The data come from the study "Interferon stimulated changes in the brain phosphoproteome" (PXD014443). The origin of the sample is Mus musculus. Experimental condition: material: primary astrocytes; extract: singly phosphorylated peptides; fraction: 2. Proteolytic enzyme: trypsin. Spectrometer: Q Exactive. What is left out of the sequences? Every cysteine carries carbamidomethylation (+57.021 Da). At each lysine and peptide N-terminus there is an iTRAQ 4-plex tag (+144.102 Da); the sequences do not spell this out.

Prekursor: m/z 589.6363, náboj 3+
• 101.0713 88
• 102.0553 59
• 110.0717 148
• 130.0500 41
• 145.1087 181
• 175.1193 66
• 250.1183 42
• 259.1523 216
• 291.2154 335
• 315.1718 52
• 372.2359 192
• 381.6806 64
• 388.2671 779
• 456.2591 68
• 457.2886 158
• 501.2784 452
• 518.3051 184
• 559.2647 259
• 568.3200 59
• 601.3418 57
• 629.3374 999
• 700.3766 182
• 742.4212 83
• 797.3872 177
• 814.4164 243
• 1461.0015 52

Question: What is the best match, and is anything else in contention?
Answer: NLEQILNGGES[Phospho]PK (secure)

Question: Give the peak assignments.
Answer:
- 291.2154: y1 +K
- 388.2671: y2 +P
- 259.1523: b1 +N
- 372.2359: b2 +L
- 501.2784: b3 +E
- 629.3374: b4 +Q
- 742.4212: b5 +I
- 457.2886: y3-H3PO4
- 700.3766: y6-H3PO4
- 814.4164: y7-H3PO4
- 601.3418: a4
- 101.0713: imm(Q)
- 102.0553: imm(E)
- 145.1087: intact tag

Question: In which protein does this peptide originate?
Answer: Striatin-3 (Strn3, Q9ERG2), residues 219 to 231.